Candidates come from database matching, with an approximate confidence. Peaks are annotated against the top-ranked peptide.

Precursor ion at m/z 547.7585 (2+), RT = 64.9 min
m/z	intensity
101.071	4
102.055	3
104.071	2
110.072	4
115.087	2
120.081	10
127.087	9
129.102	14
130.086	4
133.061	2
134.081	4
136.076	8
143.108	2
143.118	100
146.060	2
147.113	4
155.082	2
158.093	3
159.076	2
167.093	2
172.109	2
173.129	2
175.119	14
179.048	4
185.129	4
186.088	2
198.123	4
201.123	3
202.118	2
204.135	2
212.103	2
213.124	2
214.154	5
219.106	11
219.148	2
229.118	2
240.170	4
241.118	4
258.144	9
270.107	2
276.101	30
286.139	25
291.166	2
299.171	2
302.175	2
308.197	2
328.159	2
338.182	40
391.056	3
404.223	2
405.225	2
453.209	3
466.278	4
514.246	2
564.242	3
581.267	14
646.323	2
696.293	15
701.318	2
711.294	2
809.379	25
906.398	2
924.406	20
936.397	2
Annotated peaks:
* 175.119 = y1 +R
* 338.182 = y2 +Y
* 453.209 = y3 +D
* 581.267 = y4 +Q
* 696.293 = y5 +D
* 809.379 = y6 +L
* 924.406 = y7 +D
* 286.139 = b2 +(cam)-LD
* 514.246 = b4 +LD
* 158.093 = y1-NH3
* 564.242 = y4-NH3
* 906.398 = y7-H2O
* 143.118 = a1
* 258.144 = a2
* 201.123 = DL-CO internal
* 229.118 = DL internal
* 101.071 = imm Q
* 136.076 = imm Y
Ranking: {"(cam)-LDLDQDYR": "strong"}
Molecular formula: C46H71N13O18 | Monoisotopic mass: 1093.5040 Da | Error: -1.4 ppm | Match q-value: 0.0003

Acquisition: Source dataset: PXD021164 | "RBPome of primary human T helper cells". The material is from Homo sapiens. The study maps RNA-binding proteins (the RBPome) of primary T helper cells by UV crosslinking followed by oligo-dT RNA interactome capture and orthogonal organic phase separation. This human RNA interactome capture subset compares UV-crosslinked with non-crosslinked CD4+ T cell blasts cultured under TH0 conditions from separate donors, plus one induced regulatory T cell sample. Sample conditions: material: CD4+ T helper cells (TH0 culture); treatment: UV crosslinking; extract: oligo-dT RNA interactome capture eluate, RNase treated. Digest: trypsin. Instrument: Q Exactive HF (fragmentation by HCD).